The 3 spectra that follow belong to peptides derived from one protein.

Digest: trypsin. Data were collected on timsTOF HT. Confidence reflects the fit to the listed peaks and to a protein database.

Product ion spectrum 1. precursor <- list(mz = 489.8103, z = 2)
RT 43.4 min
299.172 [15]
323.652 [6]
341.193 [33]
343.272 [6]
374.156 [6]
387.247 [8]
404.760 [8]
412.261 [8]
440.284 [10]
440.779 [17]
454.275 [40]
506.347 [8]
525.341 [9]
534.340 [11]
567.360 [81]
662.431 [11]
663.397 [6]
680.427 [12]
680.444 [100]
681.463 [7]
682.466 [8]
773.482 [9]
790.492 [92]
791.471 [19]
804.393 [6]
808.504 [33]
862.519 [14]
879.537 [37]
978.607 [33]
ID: VAQLLIGHK - very high, 99%
Assignments:
- b3, 299.17
- y3, 341.19
- y7 2+, 404.76
- b4, 412.26
- y4, 454.28
- b5, 525.34
- y5, 567.36
- y6, 680.44
- y7-NH3, 791.47
- y7, 808.50
- y8-NH3, 862.52
- y8, 879.54
- prec, 978.61

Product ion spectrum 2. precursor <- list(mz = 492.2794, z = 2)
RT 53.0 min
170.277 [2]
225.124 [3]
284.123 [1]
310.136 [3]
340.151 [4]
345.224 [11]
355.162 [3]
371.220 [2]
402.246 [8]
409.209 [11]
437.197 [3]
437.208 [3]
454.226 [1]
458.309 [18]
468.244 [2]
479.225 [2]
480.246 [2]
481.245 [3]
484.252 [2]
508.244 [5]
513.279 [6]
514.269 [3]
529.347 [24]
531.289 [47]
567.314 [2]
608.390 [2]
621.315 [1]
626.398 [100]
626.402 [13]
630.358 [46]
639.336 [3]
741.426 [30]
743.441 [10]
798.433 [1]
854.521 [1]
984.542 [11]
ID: ELDPALAVR - very high, 99%
Assignments:
- b2-H2O, 225.12
- int DPA, 284.12
- b3-H2O, 340.15
- y3, 345.22
- y7 2+, 371.22
- b4-H2O, 437.21
- y4, 458.31
- b5-H2O, 508.24
- y5, 529.35
- y6, 626.40
- b6, 639.34
- y7, 741.43

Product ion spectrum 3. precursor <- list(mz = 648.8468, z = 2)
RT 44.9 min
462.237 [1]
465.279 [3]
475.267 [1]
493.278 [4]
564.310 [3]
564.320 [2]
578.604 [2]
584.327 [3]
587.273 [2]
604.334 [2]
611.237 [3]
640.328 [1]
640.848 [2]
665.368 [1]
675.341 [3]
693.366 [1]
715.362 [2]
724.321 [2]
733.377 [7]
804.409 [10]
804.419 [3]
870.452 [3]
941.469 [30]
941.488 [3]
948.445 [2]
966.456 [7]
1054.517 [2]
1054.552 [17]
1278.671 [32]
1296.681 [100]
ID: ELIHAEASDLAK - very high, 99%
Assignments:
- y9-H2O 2+, 462.24
- b4-H2O, 475.27
- b4, 493.28
- b5, 564.31
- y11 2+, 584.33
- y6, 604.33
- prec-NH3 2+, 640.33
- a6, 665.37
- b6-H2O, 675.34
- b6, 693.37
- y7-H2O, 715.36
- y7, 733.38
- y8, 804.41
- y9, 941.47
- b9-H2O, 948.45
- b9, 966.46
- y10, 1054.55
- prec, 1296.68

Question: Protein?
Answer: Uncharacterized protein (A0A6M4B9U1, Pseudomonas phage).

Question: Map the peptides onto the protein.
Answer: ELDPALAVR (38-46), ELIHAEASDLAK (50-61), VAQLLIGHK (221-229).

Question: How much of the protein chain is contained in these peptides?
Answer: The protein has 261 residues and they cover 30 of them (11%).